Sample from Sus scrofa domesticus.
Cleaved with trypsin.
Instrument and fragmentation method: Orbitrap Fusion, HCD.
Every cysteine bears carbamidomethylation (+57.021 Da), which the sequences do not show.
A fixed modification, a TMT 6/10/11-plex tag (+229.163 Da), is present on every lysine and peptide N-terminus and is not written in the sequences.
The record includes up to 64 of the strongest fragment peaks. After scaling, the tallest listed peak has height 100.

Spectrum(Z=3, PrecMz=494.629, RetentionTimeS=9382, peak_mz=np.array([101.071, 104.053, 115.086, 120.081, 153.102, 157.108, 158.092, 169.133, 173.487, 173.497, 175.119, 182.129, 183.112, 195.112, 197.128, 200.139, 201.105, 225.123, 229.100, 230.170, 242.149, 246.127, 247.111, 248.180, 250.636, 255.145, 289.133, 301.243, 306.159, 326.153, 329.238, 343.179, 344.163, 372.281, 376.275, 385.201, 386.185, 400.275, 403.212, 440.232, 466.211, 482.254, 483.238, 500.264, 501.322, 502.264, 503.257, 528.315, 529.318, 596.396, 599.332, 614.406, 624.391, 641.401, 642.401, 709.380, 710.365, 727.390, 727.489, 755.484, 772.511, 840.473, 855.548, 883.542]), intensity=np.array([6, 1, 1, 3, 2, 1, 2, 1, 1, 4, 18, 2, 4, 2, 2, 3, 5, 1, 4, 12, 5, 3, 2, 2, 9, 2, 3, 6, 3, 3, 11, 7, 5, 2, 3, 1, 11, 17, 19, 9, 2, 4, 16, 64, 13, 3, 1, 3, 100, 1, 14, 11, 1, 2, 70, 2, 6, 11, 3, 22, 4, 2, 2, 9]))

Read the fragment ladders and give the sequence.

The precursor ion at m/z 494.629 carries charge 3+, so its neutral mass is 1480.865 Da.

The y-ion series, read from the C-terminus, with a start of 19.018 (water plus a proton):
y1 175.119: +156.101 = R
y2 306.159: +131.040 = M
y3 403.212: +97.053 = P
y4 500.264: +97.052 = P
y5 599.332: +99.068 = V
y6 727.390: +128.058 = Q
y7 840.473: +113.083 = L/I
The whole peptide (MH+) lies 641.40 above the last y ion, matching a stretch of undetermined residues

b-ion series, N-terminus onward, starting at 1.007 (a proton):
b1 329.238: +328.231 = V with the terminal +229.16
b2 400.275: +71.037 = A
b3 529.318: +129.043 = E
b4 642.401: +113.083 = L/I
b5 755.484: +113.083 = L/I
b6 883.542: +128.058 = Q

The spectrum is assigned to VAEILQVPPMR, calculated mass 1480.864 Da. The steps do not tell L from I, so the letters chosen there are not shown by the ladders.

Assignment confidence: almost certain
Peak identities: 101.071 imm. Q, 104.053 imm. M, 157.108 y1-H2O+, 158.092 y1-NH3+, 169.133 internal VP-CO, 175.119 y1+, 195.112 internal PP, 197.128 internal VP, 201.105 internal PM-CO, 229.100 internal PM, 230.170 whole tag, 242.149 internal LQ, 250.636 y4++, 289.133 y2-NH3+, 301.243 a1+, 306.159 y2+, 326.153 internal PPM, 329.238 b1+, 372.281 a2+, 385.201 y3-H2O+, 386.185 y3-NH3+, 400.275 b2+, 403.212 y3+, 482.254 y4-H2O+, 483.238 y4-NH3+, 500.264 y4+, 501.322 a3+, 529.318 b3+, 599.332 y5+, 614.406 a4+, 624.391 b4-H2O+, 642.401 b4+, 710.365 y6-NH3+, 727.390 y6+, 727.489 a5+, 755.484 b5+, 840.473 y7+, 855.548 a6+, 883.542 b6+